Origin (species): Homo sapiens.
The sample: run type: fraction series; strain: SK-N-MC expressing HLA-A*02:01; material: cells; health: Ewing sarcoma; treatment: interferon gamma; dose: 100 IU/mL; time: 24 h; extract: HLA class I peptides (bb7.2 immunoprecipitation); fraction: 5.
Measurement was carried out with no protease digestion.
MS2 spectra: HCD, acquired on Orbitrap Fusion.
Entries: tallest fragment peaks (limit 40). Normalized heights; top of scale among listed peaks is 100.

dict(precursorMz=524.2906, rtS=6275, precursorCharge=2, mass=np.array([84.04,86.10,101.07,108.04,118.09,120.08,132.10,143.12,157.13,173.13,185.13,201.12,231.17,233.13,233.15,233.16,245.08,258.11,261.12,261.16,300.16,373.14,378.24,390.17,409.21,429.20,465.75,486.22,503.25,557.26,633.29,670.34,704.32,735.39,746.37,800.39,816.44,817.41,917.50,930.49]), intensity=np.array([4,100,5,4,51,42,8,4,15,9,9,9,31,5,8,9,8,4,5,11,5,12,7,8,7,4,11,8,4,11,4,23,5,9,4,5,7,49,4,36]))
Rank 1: ALDEQLFLV
Probability correct: 0.99
Chemical formula: C49H78N10O15
Theoretical neutral mass: 1046.5648 Da
Error: +1.8 ppm
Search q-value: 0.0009
From protein: Janus kinase and microtubule-interacting protein 2 (JAKMIP2, Q96AA8)
Taxon: Homo sapiens
Neutral mass: 1046.567 Da
Stretches of unproven order: A1-L2
Fragment ions: [(118.09, "y1"), (231.17, "y2"), (378.24, "y3"), (185.13, "b2"), (300.16, "b3"), (429.20, "b4"), (557.26, "b5"), (670.34, "b6"), (817.41, "b7"), (930.49, "b8"), (800.39, "b7-NH3"), (157.13, "a2"), (233.16, "internal-LF-CO"), (245.08, "internal-DE"), (258.11, "internal-EQ"), (261.16, "internal-LF"), (373.14, "internal-DEQ"), (486.22, "internal-LDEQ"), (84.04, "Imm-E-H2O"), (86.10, "Imm-L/I"), (101.07, "Imm-Q"), (120.08, "Imm-F")]